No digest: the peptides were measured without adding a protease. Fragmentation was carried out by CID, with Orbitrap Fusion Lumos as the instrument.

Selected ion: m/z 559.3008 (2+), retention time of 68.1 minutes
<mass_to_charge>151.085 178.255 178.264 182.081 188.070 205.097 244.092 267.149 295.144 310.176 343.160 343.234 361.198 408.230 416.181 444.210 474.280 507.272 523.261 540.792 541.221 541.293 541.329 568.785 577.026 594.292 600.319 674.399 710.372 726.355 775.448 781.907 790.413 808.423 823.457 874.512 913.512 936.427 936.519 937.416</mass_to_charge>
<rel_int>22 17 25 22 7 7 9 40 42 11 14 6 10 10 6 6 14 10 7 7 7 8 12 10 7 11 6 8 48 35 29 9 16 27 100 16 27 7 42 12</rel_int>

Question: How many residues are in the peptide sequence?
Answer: Its length is 9 residues.

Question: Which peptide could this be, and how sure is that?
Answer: FFLGETLKY (0.95)

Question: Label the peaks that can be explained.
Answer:
823.457: y7
710.372: y6
295.144: b2
936.519: b8
267.149: a2
808.423: b7
182.081: y1
790.413: b7-H2O
310.176: y2
594.292: b5
408.230: b3
343.234: int. TLK
Probable second peptide in the scan: NEVTSILRW, charge 2, m/z 559.30; its peaks: y1 205.097, b2 244.092, b3 343.160, y2 361.198, b4 444.210, y3 474.280, y5 674.399, y6 775.448, y7 874.512, b8 913.512